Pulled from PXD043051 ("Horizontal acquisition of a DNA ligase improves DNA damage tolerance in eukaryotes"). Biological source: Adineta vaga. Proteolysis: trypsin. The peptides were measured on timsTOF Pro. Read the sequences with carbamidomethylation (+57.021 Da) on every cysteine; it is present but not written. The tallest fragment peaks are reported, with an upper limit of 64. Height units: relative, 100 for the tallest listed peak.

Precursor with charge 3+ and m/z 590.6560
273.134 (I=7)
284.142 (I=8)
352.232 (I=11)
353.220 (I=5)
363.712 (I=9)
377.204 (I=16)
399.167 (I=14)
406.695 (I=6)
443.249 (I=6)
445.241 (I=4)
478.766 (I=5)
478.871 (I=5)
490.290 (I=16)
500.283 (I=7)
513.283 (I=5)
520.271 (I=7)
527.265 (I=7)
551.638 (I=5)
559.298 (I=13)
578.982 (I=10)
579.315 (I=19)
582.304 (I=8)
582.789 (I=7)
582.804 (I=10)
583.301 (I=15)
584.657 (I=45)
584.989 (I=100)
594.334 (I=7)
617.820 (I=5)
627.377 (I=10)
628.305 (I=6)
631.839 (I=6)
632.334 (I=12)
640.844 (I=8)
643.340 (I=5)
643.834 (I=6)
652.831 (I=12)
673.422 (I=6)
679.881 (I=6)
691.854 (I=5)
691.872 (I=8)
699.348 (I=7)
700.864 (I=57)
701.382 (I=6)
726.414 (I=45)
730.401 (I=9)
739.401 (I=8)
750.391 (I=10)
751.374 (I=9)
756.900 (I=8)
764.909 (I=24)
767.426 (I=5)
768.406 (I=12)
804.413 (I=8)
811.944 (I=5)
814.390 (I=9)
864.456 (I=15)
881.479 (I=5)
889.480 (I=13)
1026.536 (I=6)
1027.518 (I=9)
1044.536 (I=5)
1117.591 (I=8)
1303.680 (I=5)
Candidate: QLKPWDLYHVLTEK
Estimated probability: 0.99
PTMs: none | Monoisotopic mass: 1768.9512 Da | Error: -2.8 ppm | Explained intensity: 70% | Cleavages seen: 9 of 13 | Measured neutral mass: 1768.946 Da
Peak annotations: int. PW at 284.142 | b3-H2O at 352.232 | b3-NH3 at 353.220 | y6(2+) at 363.712 | y3 at 377.204 | int. PWD at 399.167 | int. VLTE at 443.249 | y7(2+) at 445.241 | y4 at 490.290 | int. LYHV at 513.283 | int. KPWD at 527.265 | y9(2+) at 559.298 | b9-H2O(2+) at 582.304 | b9-H2O(2+) iso1 at 582.804 | precursor-H2O(3+) at 584.657 | precursor-NH3(3+) at 584.989 | b10-H2O(2+) at 631.839 | b10-NH3(2+) at 632.334 | b10(2+) at 640.844 | y10-H2O(2+) at 643.340 | y11-H2O(2+) at 691.854 | y11(2+) at 700.864 | y6 at 726.414 | b12-NH3(2+) at 739.401 | b6-H2O at 750.391 | b6-NH3 at 751.374 | y12(2+) at 764.909 | b6 at 768.406 | b7-NH3 at 864.456 | y7 at 889.480 | b8-H2O at 1026.536 | b8-NH3 at 1027.518 | y9 at 1117.591 | y10 at 1303.680